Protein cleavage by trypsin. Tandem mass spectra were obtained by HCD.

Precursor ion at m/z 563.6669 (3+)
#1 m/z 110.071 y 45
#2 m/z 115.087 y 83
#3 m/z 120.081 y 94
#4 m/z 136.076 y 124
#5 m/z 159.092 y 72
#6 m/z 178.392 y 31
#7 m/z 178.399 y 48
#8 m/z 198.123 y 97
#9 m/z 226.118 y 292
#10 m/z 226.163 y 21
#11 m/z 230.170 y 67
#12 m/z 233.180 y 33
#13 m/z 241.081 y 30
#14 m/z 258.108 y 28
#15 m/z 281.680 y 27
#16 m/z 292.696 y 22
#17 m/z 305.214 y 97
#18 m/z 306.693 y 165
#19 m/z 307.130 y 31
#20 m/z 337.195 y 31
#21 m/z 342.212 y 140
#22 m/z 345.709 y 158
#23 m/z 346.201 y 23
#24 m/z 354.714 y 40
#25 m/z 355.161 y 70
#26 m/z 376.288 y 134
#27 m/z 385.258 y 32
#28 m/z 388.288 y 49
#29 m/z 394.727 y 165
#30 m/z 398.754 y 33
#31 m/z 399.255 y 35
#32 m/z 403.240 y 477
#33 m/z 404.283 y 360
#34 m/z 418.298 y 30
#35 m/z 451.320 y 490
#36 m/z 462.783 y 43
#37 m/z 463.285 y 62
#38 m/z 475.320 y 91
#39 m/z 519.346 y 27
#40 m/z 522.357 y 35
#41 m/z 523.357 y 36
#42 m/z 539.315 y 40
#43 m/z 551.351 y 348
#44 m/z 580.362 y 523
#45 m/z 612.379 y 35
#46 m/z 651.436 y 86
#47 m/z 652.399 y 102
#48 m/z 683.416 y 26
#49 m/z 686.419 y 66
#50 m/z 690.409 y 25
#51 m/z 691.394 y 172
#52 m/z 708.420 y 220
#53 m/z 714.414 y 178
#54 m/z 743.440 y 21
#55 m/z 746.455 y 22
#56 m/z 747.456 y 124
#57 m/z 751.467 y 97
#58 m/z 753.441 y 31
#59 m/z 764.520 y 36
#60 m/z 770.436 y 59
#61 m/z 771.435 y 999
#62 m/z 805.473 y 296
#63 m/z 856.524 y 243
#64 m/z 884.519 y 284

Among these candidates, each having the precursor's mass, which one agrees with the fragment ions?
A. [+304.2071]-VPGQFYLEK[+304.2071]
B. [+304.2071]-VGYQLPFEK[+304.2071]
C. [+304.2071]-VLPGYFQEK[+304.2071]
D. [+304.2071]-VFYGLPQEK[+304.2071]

It is D, [+304.2071]-VFYGLPQEK[+304.2071]. Matched b and y ions by option: 6 for A, 4 for B, 6 for C and 12 for D.

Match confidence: firm, 99%
Assignments:
451.320: y1
226.163: y1^2+
580.362: y2
708.420: y3
354.714: y3^2+
805.473: y4
403.240: y4^2+
404.283: b1
551.351: b2
714.414: b3
771.435: b4
884.519: b5
281.680: y2-18^2+
690.409: y3-18
691.394: y3-17
345.709: y3-18^2+
346.201: y3-17^2+
394.727: y4-17^2+
376.288: a1
523.357: a2
686.419: a3
743.440: a4
856.524: a5
198.123: int. PQ-28
226.118: int. PQ
258.108: int. QE
355.161: int. PQE
120.081: F immonium
136.076: Y immonium
305.214: whole tag